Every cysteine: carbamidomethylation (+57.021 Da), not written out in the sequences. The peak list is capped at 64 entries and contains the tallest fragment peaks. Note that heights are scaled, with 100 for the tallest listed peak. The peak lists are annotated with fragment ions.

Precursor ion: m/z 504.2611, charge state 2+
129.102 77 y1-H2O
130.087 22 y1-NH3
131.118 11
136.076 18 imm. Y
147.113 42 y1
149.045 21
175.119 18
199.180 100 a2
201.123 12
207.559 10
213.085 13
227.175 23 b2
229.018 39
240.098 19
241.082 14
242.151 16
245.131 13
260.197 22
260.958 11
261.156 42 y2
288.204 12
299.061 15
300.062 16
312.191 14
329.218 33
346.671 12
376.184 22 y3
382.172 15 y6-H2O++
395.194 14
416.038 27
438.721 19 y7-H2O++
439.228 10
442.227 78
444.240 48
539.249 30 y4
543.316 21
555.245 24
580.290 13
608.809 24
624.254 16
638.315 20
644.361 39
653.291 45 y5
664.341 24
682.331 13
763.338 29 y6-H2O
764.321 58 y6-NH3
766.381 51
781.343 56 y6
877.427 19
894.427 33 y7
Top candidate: ILQNYDNK
P(correct): 99%
Close rivals: -
Modified residues: none; Precursor mass error: -0.7 ppm; Cleavages seen: 7 of 7; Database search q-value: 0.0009; Precursor neutral mass: 1006.508 Da

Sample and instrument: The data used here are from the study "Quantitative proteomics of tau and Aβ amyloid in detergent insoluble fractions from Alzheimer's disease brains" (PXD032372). In terms of species, the sample is from Homo sapiens. Recorded for this sample: material: frontal cortex; clinical group: Alzheimer's disease. Peptides were generated by digestion with trypsin. Fragmentation by HCD; spectra measured on Orbitrap Eclipse.